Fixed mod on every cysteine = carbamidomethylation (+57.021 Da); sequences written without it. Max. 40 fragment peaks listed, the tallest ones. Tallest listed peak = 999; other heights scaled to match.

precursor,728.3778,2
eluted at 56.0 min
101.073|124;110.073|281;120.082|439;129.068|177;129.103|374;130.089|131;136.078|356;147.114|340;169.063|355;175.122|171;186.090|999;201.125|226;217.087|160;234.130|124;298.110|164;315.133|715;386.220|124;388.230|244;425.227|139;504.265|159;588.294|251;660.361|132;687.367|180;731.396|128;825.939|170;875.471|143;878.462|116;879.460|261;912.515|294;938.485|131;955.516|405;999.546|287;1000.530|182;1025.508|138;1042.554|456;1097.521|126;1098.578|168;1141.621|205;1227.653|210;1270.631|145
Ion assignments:
* 147.11 = y1 +K
* 425.23 = y3 +FM
* 588.29 = y4 +Y
* 687.37 = y5 +V
* 955.52 = y7 +PK(carb)
* 1042.55 = y8 +S
* 1141.62 = y9 +V
* 186.09 = b2 +GQ
* 315.13 = b3 +E
* 129.10 = y1-H2O
* 130.09 = y1-NH3
* 938.49 = y7-NH3
* 1025.51 = y8-NH3
* 169.06 = b2-NH3
* 298.11 = b3-NH3
* 101.07 = Q immonium
* 120.08 = F immonium
* 136.08 = Y immonium
Sequences that fit:
1) GQEVSPK(carb)VYFMK, strong
Modifications: carbamylation on K7
Formula: C66H102N16O19S
Calculated mass: 1454.7228 Da
Explained intensity: 59%
Backbone bonds with an ion: 8 of 11
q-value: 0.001
From protein: Ubiquitin carboxyl-terminal hydrolase isozyme L1 (UCHL1, P09936)
Location: 72-83
Organism: Homo sapiens
Observed mass: 1454.741 Da

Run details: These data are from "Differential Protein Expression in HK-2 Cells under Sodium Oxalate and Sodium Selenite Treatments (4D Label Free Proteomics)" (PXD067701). Derived from Homo sapiens. Conditions of this sample: strain: HK-2; material: cells. Protein cleavage by trypsin. Fragment spectra were generated by HCD and measured on Q Exactive.